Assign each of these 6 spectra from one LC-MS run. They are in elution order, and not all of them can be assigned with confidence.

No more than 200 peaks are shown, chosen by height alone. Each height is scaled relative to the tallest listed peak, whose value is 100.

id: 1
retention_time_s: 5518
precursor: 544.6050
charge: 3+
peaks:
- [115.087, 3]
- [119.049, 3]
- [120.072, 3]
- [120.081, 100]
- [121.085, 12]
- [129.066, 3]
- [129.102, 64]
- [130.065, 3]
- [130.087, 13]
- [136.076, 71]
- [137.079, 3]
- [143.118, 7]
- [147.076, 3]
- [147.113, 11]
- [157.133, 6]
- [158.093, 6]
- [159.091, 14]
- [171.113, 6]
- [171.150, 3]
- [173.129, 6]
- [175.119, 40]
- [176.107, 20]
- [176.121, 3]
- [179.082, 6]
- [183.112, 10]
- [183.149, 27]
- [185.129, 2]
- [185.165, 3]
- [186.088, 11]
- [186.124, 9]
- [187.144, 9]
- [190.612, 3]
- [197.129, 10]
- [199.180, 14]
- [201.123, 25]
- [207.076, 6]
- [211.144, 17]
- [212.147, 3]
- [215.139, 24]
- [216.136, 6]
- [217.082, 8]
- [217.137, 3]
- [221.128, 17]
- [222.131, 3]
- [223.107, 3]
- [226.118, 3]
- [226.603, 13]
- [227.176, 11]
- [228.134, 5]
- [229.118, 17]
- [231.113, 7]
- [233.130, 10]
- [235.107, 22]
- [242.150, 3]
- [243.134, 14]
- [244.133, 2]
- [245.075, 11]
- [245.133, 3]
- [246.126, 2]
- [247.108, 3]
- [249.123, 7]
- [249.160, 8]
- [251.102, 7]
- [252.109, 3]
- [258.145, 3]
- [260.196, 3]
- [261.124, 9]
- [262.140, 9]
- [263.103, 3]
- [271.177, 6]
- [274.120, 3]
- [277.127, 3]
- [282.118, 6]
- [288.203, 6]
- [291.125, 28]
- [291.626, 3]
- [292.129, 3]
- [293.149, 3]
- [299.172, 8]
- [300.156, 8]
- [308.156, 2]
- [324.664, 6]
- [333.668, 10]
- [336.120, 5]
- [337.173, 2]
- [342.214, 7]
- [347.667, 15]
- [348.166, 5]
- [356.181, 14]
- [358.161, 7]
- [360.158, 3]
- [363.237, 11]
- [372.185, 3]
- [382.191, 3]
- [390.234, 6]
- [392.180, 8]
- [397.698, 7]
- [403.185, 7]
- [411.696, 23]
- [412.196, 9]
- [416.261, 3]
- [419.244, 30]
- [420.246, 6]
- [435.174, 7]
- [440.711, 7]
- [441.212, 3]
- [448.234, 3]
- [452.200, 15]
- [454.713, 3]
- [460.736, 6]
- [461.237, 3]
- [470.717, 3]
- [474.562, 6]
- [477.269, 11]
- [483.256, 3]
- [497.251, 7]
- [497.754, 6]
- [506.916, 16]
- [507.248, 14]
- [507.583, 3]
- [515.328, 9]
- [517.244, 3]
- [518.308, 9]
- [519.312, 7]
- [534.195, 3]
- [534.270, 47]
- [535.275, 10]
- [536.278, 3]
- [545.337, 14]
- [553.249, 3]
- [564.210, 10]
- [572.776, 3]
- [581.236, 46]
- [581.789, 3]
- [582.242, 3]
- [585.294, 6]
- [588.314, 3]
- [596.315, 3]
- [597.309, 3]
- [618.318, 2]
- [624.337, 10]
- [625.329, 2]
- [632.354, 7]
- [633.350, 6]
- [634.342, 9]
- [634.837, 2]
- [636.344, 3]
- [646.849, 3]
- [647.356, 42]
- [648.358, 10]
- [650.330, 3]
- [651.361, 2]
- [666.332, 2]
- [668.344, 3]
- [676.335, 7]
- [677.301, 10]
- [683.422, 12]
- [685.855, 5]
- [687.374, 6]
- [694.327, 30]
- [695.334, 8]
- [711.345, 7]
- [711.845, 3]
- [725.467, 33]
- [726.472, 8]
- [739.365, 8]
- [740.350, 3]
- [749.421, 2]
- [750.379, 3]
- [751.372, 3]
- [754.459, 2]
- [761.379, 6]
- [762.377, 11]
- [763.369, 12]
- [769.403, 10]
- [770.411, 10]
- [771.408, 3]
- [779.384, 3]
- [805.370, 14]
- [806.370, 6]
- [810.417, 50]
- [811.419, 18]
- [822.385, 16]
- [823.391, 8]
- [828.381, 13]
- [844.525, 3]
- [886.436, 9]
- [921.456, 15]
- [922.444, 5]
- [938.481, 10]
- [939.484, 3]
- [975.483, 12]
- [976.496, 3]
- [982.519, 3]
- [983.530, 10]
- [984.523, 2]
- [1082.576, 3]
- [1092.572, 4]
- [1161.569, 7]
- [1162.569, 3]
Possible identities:
#1 [+43.0058]-RHDELQYLDMIR: 0.90
Annotation: 136.08 is Imm-Y | 137.08 is Imm-Y isotope | 158.09 is y1-NH3 | 175.12 is y1 | 176.12 is y1 isotope | 226.60 is b3 2+ | 271.18 is y2-NH3 | 282.12 is b4-H2O 2+ | 288.20 is y2 | 291.13 is b4 2+ | 291.63 is b4 2+ isotope | 337.17 is b2 | 347.67 is b5 2+ | 348.17 is b5 2+ isotope | 358.16 is internal DEL | 360.16 is internal LDM | 392.18 is internal YLD | 403.19 is b6-NH3 2+ | 411.70 is b6 2+ | 412.20 is b6 2+ isotope | 419.24 is y3 | 420.25 is y3 isotope | 435.17 is b3-NH3 | 452.20 is b3 | 460.74 is y7-H2O 2+ | 461.24 is y7-H2O 2+ isotope | 517.24 is y4-NH3 | 534.27 is y4 | 535.28 is y4 isotope | 536.28 is y4 2nd isotope | 564.21 is b4-NH3 | 647.36 is y5 | 648.36 is y5 isotope | 666.33 is a5 | 677.30 is b5-NH3 | 694.33 is b5 | 695.33 is b5 isotope | 810.42 is y6 | 811.42 is y6 isotope | 822.39 is b6 | 823.39 is b6 isotope | 921.46 is y7-NH3 | 938.48 is y7 | 939.48 is y7 isotope

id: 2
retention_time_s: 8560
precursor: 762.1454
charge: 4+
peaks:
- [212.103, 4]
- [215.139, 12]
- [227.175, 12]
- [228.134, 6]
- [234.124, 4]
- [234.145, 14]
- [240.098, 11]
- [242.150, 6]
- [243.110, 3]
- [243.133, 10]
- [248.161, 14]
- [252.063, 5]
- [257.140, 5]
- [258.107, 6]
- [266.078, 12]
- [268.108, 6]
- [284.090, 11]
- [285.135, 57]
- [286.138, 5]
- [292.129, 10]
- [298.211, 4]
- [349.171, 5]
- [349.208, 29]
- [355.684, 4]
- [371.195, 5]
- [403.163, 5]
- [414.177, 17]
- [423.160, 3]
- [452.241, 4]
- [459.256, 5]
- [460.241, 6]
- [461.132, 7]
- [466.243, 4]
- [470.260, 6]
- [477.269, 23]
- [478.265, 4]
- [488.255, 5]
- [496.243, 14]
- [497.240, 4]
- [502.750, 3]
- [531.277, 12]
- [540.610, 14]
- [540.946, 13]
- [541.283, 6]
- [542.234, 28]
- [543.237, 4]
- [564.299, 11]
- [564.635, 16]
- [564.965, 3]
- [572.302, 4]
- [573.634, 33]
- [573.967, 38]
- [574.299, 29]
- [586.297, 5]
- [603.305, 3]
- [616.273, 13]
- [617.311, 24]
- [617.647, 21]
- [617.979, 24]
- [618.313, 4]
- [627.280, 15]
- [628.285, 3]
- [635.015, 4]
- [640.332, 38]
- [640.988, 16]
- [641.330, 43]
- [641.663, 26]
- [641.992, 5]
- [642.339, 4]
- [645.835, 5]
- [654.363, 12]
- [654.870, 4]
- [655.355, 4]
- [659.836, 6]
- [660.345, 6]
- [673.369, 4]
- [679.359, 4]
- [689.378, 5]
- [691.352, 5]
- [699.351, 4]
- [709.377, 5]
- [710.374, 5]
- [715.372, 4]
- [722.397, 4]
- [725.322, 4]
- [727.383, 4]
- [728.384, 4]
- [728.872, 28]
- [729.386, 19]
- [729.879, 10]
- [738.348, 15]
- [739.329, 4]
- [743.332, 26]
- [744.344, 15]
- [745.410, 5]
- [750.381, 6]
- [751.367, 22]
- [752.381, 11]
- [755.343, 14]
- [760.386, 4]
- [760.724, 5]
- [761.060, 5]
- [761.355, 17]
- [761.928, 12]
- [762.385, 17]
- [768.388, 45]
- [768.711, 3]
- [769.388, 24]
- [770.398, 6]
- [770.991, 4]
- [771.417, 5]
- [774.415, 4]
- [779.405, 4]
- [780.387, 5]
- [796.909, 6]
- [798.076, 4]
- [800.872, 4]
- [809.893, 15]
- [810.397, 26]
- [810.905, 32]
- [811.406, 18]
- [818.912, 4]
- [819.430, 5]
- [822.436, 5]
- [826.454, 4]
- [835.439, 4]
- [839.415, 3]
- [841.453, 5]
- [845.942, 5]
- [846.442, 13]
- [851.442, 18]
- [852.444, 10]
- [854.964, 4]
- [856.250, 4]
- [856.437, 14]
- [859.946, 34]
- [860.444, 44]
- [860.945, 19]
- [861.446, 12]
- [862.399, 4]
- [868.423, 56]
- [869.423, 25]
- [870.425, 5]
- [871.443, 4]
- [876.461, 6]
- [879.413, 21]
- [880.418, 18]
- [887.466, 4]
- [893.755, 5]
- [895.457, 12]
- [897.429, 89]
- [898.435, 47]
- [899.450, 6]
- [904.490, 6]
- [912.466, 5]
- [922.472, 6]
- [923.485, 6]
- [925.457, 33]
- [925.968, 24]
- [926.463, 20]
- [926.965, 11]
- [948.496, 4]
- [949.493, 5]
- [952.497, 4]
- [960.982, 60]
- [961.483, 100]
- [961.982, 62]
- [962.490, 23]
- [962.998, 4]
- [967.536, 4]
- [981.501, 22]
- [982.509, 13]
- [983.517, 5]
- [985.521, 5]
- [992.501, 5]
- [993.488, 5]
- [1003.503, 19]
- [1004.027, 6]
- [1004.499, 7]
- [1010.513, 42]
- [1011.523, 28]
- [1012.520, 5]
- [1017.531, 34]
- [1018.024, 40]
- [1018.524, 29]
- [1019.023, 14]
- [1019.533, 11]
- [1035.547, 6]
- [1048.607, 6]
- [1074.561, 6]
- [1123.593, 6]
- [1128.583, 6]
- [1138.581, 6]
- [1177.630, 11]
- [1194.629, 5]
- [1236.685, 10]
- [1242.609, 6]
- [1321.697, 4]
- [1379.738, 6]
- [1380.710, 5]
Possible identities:
#1 FHEQPVIAIFHHYVMALLEQYQTTK picked at isotope +2: 0.99
Annotation: 215.14 is internal LE-CO | 227.18 is internal LL | 240.10 is internal EQ-H2O | 243.13 is internal LE | 248.16 is y2 | 257.14 is a2 | 258.11 is internal EQ | 285.14 is b2 | 286.14 is b2 isotope | 292.13 is internal QY | 298.21 is internal IAI | 349.21 is y3 | 371.20 is internal LEQ | 414.18 is b3 | 459.26 is y4-H2O | 460.24 is y4-NH3 | 477.27 is y4 | 497.24 is y8-NH3 2+ | 540.61 is b13 3+ | 540.95 is b13 3+ isotope | 541.28 is b13 3+ 2nd isotope | 542.23 is b4 | 543.24 is b4 isotope | 573.63 is b14 3+ | 573.97 is b14 3+ isotope | 574.30 is b14 3+ 2nd isotope | 617.31 is b15 3+ | 617.65 is b15 3+ isotope | 617.98 is b15 3+ 2nd isotope | 618.31 is b15 3+ 3rd isotope | 640.33 is y5 | 640.99 is b16 3+ | 641.33 is y5 isotope | 642.34 is y5 2nd isotope | 728.87 is b12 2+ | 738.35 is b6 | 750.38 is y6-H2O | 751.37 is y6-NH3 | 768.39 is y6 | 769.39 is y6 isotope | 770.40 is y6 2nd isotope | 810.40 is b13 2+ | 810.91 is b13 2+ isotope | 811.41 is b13 2+ 2nd isotope | 851.44 is b7 | 852.44 is b7 isotope | 856.44 is b21 3+ | 859.95 is b14 2+ | 860.44 is b14 2+ isotope | 860.95 is b14 2+ 2nd isotope | 861.45 is b14 2+ 3rd isotope | 879.41 is y7-H2O | 880.42 is y7-H2O isotope | 897.43 is y7 | 898.44 is y7 isotope | 922.47 is b8 | 925.46 is b15 2+ | 960.98 is b16 2+ | 961.48 is b16 2+ isotope | 961.98 is b16 2+ 2nd isotope | 962.49 is b16 2+ 3rd isotope | 992.50 is y8-H2O | 993.49 is y8-NH3 | 1010.51 is y8 | 1011.52 is y8 isotope | 1012.52 is y8 2nd isotope | 1017.53 is b17 2+ | 1018.02 is b17 2+ isotope | 1018.52 is b17 2+ 2nd isotope | 1019.02 is b17 2+ 3rd isotope | 1035.55 is b9 | 1123.59 is y9 | 1138.58 is b19 2+ | 1177.63 is y10-NH3 | 1194.63 is y10

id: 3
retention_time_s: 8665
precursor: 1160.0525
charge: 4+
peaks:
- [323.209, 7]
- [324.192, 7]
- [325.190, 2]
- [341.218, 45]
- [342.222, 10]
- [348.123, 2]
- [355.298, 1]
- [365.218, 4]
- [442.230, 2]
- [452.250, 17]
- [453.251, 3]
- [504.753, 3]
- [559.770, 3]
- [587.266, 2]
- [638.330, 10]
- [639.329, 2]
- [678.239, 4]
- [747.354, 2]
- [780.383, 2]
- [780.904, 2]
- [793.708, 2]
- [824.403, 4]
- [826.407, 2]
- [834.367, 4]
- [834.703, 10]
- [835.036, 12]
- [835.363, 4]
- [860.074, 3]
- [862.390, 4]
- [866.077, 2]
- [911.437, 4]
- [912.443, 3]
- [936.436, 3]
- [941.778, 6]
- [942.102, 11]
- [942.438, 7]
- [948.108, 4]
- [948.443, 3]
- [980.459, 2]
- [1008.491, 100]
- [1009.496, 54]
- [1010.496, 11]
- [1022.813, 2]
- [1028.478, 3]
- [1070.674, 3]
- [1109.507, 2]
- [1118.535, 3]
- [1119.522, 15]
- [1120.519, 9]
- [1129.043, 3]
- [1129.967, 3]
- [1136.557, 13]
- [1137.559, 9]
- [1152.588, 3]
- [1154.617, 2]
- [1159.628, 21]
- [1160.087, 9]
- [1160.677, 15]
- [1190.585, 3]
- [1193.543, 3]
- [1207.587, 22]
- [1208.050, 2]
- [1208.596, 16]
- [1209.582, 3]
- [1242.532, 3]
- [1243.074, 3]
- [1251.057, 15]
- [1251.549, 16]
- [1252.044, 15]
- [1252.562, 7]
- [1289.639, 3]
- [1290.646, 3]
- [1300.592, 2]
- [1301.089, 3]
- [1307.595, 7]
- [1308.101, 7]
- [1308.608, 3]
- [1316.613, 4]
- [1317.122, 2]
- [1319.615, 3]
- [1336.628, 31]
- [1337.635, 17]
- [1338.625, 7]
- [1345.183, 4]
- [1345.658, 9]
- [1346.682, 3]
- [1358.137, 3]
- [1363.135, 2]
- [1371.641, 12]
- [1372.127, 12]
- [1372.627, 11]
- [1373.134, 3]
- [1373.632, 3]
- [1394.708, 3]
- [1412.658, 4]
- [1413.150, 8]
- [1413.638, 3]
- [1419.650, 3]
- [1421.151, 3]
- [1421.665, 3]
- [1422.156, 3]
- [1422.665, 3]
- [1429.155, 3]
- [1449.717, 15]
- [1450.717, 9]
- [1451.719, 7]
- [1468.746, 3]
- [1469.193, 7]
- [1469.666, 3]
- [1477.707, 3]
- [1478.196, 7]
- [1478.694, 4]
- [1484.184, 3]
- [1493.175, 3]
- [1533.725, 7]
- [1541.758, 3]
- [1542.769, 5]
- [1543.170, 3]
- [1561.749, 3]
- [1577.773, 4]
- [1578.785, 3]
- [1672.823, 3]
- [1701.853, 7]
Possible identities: none found

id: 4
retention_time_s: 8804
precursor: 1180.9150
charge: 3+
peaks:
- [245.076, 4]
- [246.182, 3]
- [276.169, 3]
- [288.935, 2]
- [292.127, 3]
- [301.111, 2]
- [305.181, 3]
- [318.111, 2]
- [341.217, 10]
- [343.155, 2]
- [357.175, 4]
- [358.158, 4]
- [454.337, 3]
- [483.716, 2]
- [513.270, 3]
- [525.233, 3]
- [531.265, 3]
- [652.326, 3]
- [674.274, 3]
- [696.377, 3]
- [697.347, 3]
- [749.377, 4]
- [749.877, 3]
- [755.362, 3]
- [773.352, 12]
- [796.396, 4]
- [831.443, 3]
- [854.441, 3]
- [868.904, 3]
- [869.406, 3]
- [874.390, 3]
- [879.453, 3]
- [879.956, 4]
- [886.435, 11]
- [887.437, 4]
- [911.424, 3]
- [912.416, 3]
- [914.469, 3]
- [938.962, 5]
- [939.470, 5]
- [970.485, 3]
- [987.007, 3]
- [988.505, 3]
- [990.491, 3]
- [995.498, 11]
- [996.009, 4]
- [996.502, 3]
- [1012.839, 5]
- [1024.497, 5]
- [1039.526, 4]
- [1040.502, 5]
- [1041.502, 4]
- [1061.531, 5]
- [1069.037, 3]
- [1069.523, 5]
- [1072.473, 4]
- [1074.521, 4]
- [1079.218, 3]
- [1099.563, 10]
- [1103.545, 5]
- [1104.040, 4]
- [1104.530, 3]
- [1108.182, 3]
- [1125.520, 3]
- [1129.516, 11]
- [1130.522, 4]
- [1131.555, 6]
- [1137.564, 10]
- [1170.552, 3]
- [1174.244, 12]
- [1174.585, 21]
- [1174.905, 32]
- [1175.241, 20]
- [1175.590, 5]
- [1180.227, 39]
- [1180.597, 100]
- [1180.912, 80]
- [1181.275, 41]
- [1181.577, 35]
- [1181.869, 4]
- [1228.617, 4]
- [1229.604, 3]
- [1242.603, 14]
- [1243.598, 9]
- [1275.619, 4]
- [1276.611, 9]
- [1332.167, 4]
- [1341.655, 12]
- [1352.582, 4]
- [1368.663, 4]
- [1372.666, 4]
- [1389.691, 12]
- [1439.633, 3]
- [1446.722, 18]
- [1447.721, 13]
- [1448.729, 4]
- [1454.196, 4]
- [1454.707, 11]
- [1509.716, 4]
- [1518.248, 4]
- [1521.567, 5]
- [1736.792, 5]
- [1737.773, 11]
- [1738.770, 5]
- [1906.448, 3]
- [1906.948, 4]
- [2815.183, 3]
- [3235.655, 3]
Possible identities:
#1 EDIFKEN[+0.9840]LDELDNSREVVQQLIDEYQAASK picked at isotope +1: 0.90
Annotation: 245.08 is b2 | 305.18 is y3 | 358.16 is b3 | 697.35 is y12 2+ | 796.40 is y7 | 911.42 is y8 | 990.49 is b8 | 1024.50 is y9 | 1039.53 is y18 2+ | 1129.52 is b19-NH3 2+ | 1137.56 is y10 | 1174.91 is prec-NH3 3+ | 1175.24 is prec-NH3 3+ isotope | 1275.62 is y22 2+ | 1332.17 is y23 2+ | 1372.67 is b23 2+ | 1389.69 is y24 2+ | 1454.20 is y25 2+ | 1454.71 is y25 2+ isotope | 1509.72 is b25-H2O 2+ | 1518.25 is y26 2+

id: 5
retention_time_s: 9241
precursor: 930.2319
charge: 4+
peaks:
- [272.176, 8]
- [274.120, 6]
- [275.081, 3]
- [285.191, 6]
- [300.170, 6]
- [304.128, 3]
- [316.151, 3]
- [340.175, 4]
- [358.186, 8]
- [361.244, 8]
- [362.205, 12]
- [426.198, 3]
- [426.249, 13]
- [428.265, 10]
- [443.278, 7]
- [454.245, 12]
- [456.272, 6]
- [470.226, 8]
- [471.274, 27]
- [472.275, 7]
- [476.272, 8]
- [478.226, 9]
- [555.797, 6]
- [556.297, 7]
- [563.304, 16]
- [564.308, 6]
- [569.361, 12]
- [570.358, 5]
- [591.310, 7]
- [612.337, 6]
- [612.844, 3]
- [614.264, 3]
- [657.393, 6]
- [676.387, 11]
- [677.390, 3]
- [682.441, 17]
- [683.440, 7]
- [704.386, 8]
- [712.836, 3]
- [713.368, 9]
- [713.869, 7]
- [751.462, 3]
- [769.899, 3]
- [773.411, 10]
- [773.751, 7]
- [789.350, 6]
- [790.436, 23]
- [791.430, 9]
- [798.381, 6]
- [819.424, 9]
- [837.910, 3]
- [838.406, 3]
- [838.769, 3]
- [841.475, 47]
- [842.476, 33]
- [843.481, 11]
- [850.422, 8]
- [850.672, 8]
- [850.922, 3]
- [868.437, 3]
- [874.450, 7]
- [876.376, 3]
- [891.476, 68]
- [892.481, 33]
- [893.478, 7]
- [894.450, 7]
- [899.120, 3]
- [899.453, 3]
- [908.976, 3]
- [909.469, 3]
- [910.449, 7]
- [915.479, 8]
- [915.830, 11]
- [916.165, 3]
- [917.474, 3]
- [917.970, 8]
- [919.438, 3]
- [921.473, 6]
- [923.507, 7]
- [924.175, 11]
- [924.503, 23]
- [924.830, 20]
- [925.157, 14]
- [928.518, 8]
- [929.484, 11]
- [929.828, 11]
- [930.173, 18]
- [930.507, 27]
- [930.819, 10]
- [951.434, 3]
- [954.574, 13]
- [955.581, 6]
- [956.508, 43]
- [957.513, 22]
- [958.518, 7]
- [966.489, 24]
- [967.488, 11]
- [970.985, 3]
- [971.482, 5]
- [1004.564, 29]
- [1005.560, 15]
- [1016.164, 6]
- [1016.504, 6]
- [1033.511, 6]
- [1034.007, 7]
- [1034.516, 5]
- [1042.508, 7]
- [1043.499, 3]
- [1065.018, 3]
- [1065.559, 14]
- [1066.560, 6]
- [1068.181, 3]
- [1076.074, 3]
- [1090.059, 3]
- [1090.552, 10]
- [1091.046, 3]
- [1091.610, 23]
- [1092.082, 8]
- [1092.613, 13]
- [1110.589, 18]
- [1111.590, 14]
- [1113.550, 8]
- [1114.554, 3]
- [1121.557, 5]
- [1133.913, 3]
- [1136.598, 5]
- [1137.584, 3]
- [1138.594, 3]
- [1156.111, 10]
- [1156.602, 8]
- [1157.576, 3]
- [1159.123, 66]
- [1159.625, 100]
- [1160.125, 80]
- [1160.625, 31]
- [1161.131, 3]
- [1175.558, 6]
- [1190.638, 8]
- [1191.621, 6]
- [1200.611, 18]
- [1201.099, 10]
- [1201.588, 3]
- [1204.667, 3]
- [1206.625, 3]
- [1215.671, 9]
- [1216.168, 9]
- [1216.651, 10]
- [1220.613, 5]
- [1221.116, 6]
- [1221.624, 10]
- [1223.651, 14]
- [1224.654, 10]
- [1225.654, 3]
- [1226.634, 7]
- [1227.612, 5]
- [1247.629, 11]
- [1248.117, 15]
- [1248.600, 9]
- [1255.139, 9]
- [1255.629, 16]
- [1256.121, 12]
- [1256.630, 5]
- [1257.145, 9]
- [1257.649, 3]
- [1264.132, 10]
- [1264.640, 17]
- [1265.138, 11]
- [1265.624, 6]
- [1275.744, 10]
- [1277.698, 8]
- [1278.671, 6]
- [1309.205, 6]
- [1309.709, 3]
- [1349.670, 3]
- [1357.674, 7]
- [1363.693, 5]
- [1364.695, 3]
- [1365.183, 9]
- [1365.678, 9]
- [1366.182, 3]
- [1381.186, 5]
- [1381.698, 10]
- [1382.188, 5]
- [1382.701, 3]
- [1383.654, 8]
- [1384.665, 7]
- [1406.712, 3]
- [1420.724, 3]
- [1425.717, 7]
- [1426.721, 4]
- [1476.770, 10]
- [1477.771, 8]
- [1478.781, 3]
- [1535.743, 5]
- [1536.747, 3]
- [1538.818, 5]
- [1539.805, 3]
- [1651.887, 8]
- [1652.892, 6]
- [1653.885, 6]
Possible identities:
#1 RWLLLC[+57.0215]NPGLSDLIC[+57.0215]EKIEESWITNLSDLTK picked at isotope +1: 0.99
Annotation: 316.15 is internal LSD | 361.24 is y3 | 456.27 is b3 | 470.23 is internal PGLSD | 476.27 is y4 | 555.80 is b9 2+ | 556.30 is b9 2+ isotope | 563.30 is y5 | 564.31 is y5 isotope | 569.36 is b4 | 612.34 is b10 2+ | 612.84 is b10 2+ isotope | 676.39 is y6 | 677.39 is y6 isotope | 682.44 is b5 | 683.44 is b5 isotope | 713.37 is b12 2+ | 713.87 is b12 2+ isotope | 769.90 is b13 2+ | 773.41 is y7-NH3 | 790.44 is y7 | 874.45 is y8-NH3 | 891.48 is y8 | 892.48 is y8 isotope | 893.48 is y8 2nd isotope | 928.52 is a7 | 956.51 is b7 | 957.51 is b7 isotope | 958.52 is b7 2nd isotope | 970.99 is b16 2+ | 971.48 is b16 2+ isotope | 1004.56 is y9 | 1005.56 is y9 isotope | 1033.51 is y17 2+ | 1034.01 is y17 2+ isotope | 1034.52 is y17 2+ 2nd isotope | 1090.06 is y18 2+ | 1090.55 is y18 2+ isotope | 1091.05 is y18 2+ 2nd isotope | 1110.59 is b9 | 1111.59 is b9 isotope | 1137.58 is y19-H2O 2+ | 1156.11 is b19 2+ | 1190.64 is y10 | 1206.63 is b10-NH3 | 1220.61 is b20 2+ | 1221.12 is b20 2+ isotope | 1221.62 is b20 2+ 2nd isotope | 1223.65 is b10 | 1224.65 is b10 isotope | 1225.65 is b10 2nd isotope | 1247.63 is y21 2+ | 1255.14 is b21-H2O 2+ | 1255.63 is b21-NH3 2+ | 1256.12 is b21-NH3 2+ isotope | 1256.63 is b21-NH3 2+ 2nd isotope | 1264.13 is b21 2+ | 1264.64 is b21 2+ isotope | 1265.14 is b21 2+ 2nd isotope | 1381.19 is y24 2+ | 1381.70 is y24 2+ isotope | 1382.19 is y24 2+ 2nd isotope | 1382.70 is y24 2+ 3rd isotope | 1406.71 is y12 | 1425.72 is b12 | 1426.72 is b12 isotope | 1535.74 is y13 | 1536.75 is y13 isotope | 1538.82 is b13 | 1651.89 is b14 | 1652.89 is b14 isotope | 1653.89 is b14 2nd isotope

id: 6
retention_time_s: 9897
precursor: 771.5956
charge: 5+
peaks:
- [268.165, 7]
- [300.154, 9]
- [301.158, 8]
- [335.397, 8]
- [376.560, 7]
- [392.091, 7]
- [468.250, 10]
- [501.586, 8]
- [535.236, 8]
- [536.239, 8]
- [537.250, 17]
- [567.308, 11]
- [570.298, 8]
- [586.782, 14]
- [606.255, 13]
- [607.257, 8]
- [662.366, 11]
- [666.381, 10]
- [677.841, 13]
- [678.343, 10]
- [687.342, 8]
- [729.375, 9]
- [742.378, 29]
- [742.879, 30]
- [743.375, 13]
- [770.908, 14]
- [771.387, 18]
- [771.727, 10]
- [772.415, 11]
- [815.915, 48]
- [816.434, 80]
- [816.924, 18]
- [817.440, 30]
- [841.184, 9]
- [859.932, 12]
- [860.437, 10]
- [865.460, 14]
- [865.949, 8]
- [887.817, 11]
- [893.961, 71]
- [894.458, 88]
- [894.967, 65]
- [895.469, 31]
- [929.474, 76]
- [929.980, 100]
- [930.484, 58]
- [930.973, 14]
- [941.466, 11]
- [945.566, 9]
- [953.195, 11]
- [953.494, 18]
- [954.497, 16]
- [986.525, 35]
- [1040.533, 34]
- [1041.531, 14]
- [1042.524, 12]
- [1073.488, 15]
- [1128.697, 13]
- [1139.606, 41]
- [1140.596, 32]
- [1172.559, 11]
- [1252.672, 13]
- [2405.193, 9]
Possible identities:
#1 SEC[+57.0215]TKPEQLVVTFAAGYIAGVFC[+57.0215]AIVSHPADTVVSK picked at isotope +2: 0.90
Annotation: 468.25 is y9-H2O 2+ | 537.25 is b9 2+ | 567.31 is internal PEQLV | 570.30 is y11 2+ | 586.78 is b10 2+ | 606.26 is b5 | 607.26 is b5 isotope | 662.37 is y13 2+ | 666.38 is internal PEQLVV | 677.84 is b12-H2O 2+ | 678.34 is b12-H2O 2+ isotope | 742.38 is y14 2+ | 742.88 is y14 2+ isotope | 743.38 is y14 2+ 2nd isotope | 815.92 is y15 2+ | 816.43 is y8 | 817.44 is y8 isotope | 859.93 is b16 2+ | 860.44 is b16 2+ isotope | 865.46 is y16 2+ | 893.96 is y17 2+ | 894.46 is y17 2+ isotope | 894.97 is y17 2+ 2nd isotope | 895.47 is y17 2+ 3rd isotope | 929.47 is y18 2+ | 929.98 is y18 2+ isotope | 930.48 is y18 2+ 2nd isotope | 941.47 is b17 2+ | 953.49 is y9 | 954.50 is y9 isotope | 1040.53 is y10 | 1041.53 is y10 isotope | 1073.49 is b9 | 1139.61 is y11 | 1172.56 is b10 | 1252.67 is y12

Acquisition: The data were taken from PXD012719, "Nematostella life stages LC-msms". The sample was obtained from Nematostella vectensis. The protease used was trypsin. Data were collected with HCD fragmentation on Q Exactive.